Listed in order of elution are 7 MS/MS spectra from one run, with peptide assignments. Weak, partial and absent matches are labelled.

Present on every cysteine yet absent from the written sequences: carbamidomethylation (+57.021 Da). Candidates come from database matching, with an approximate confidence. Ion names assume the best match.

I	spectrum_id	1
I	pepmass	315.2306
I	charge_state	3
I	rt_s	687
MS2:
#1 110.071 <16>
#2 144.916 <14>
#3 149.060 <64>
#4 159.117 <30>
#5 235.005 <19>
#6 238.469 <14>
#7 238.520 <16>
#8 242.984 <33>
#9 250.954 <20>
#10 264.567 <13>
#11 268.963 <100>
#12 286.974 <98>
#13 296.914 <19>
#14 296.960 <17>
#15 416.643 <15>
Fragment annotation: no ion series assigned
Possible identities: unassigned
Precursor neutral mass: 942.670 Da

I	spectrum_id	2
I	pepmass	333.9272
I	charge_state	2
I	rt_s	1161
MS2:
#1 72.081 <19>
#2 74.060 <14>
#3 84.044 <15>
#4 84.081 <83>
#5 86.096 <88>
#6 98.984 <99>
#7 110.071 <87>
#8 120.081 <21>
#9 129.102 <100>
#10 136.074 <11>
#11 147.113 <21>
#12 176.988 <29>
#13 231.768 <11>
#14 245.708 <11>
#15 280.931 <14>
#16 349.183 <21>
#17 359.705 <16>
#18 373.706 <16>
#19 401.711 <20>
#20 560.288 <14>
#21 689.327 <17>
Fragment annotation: no ion series assigned
Possible identities: no confident match
Precursor neutral mass: 665.840 Da

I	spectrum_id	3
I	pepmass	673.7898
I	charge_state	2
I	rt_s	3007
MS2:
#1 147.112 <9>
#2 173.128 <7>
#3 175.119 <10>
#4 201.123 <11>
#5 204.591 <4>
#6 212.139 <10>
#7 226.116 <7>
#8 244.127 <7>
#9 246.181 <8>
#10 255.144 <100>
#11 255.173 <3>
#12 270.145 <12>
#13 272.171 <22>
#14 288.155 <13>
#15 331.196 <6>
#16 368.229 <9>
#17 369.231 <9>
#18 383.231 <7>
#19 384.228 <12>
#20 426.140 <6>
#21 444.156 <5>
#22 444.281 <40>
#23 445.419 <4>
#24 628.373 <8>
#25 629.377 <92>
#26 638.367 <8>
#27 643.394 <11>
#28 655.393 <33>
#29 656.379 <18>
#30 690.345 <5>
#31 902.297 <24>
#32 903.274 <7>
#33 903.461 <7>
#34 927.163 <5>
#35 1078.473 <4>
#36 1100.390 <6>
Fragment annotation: no ion series assigned
Possible identities: no peptide assigned
Precursor neutral mass: 1345.565 Da

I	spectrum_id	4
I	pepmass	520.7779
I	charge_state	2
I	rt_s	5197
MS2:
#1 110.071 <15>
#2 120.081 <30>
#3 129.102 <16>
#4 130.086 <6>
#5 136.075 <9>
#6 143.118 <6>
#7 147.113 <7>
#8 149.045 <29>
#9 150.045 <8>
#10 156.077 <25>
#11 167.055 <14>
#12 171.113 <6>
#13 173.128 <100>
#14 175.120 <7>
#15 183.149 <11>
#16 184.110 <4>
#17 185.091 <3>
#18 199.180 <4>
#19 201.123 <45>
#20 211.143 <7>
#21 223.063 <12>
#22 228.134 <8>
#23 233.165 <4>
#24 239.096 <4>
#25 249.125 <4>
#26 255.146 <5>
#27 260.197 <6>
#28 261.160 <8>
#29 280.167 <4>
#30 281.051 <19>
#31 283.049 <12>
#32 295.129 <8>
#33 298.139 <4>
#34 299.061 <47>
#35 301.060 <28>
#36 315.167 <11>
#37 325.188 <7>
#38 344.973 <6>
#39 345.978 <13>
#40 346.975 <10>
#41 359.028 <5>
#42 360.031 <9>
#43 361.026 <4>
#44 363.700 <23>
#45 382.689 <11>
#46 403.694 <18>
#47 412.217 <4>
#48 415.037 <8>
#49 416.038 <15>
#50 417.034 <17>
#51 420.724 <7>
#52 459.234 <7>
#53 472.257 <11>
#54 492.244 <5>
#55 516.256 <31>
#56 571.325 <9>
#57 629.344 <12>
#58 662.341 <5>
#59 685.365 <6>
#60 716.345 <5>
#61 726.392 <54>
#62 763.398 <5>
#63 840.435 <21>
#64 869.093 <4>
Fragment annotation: no ion series assigned
Possible identities: none found
Precursor neutral mass: 1039.541 Da

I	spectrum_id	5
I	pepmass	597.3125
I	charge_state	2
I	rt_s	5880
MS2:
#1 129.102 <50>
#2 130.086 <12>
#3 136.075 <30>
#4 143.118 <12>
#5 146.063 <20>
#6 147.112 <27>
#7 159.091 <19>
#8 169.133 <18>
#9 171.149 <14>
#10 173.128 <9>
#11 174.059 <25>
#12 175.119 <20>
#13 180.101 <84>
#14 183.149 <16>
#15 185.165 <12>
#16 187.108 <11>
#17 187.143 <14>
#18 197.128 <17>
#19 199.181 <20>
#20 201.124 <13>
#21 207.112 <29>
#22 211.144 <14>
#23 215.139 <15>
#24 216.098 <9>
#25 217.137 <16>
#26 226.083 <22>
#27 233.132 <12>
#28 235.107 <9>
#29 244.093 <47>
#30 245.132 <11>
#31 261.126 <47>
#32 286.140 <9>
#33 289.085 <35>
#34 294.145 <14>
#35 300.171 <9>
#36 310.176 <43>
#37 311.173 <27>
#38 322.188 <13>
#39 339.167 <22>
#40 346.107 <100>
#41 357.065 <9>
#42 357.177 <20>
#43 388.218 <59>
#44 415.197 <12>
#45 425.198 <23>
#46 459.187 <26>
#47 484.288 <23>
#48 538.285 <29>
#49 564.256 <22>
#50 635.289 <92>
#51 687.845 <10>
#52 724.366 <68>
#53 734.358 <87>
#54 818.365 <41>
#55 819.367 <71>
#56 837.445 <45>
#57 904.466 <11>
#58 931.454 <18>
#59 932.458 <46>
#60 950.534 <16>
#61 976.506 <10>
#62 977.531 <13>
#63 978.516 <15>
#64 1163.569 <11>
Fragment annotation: no ion series assigned
Possible identities: none found
Precursor neutral mass: 1192.610 Da

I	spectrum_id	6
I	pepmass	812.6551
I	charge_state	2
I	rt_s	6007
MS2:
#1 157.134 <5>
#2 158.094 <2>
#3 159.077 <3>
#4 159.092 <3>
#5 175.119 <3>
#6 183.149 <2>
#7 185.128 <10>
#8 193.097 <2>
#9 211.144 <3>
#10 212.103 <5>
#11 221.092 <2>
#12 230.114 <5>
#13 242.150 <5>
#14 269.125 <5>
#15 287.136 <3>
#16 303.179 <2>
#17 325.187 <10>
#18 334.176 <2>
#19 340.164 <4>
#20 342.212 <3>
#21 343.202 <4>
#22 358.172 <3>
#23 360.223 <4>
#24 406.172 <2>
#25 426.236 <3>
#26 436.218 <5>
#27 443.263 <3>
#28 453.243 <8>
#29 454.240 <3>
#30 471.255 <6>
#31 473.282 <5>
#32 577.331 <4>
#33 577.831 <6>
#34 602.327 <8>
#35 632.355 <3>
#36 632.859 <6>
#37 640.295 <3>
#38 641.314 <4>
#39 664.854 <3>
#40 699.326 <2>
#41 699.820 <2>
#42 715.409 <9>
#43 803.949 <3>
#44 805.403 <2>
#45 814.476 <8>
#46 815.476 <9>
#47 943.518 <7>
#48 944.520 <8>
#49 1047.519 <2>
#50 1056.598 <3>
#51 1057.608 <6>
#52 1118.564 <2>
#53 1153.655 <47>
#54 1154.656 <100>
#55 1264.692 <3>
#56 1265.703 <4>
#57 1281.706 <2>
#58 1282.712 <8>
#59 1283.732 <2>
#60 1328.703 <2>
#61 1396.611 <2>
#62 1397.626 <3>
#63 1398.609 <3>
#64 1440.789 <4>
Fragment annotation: no ion series assigned
Possible identities: unidentified
Precursor neutral mass: 1623.296 Da
Several fragments fit a peptide of similar m/z: LAGTQPLEVLEAVQR, 2+, precursor 812.45. Ions: 175.119 y1, 185.128 b2, 242.150 b3, 303.179 y2, 471.255 b5, 473.282 y4, 602.327 y5, 715.409 y6, 814.476 y7, 943.518 y8, 1056.598 y9, 1153.655 y10

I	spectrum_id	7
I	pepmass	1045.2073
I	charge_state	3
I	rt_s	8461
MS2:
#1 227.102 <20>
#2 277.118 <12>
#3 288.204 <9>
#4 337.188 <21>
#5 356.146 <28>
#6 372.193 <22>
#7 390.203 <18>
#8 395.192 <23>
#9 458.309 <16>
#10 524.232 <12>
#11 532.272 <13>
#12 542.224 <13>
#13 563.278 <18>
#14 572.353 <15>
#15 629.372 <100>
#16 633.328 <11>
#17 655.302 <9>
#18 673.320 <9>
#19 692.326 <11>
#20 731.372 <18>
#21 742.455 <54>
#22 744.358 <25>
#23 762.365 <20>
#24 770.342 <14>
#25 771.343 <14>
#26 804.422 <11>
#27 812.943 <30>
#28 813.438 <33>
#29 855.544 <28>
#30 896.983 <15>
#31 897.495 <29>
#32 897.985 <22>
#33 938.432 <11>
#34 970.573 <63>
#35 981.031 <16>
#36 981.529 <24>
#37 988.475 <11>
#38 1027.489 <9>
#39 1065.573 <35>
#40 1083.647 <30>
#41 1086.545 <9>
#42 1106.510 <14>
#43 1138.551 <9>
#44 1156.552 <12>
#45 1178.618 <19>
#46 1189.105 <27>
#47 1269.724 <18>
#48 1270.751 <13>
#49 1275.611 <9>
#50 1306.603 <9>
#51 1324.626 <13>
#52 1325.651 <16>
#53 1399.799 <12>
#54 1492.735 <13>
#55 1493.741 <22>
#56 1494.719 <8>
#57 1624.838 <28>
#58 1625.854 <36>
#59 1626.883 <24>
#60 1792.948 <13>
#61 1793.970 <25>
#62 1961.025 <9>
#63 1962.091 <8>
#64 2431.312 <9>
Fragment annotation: no ion series assigned
Possible identities: unassigned
Precursor neutral mass: 3132.600 Da

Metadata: The sample is from Cricetulus griseus. The study asks how lowering culture temperature changes the proteome of a monoclonal antibody-producing CHO-K1 cell line. Shake-flask cultures were grown at 37 °C, and after 48 h some flasks were shifted to 31 °C while the others stayed at 37 °C. Cells were sampled for label-free LC-MS/MS proteomics. Cells were lysed in RIPA buffer with sonication, then digested with trypsin by semi-automated SP3. Peptides were separated by nano C18 reversed-phase LC with a 150 min gradient and analysed by Orbitrap DDA (top 20 HCD) in positive mode. Sample conditions: strain: CHO-K1 (monoclonal antibody producing); material: cells; medium: SFM-II; treatment: 37 °C (no shift). The proteins were cleaved with trypsin. Spectra from Orbitrap Eclipse, fragmentation method HCD.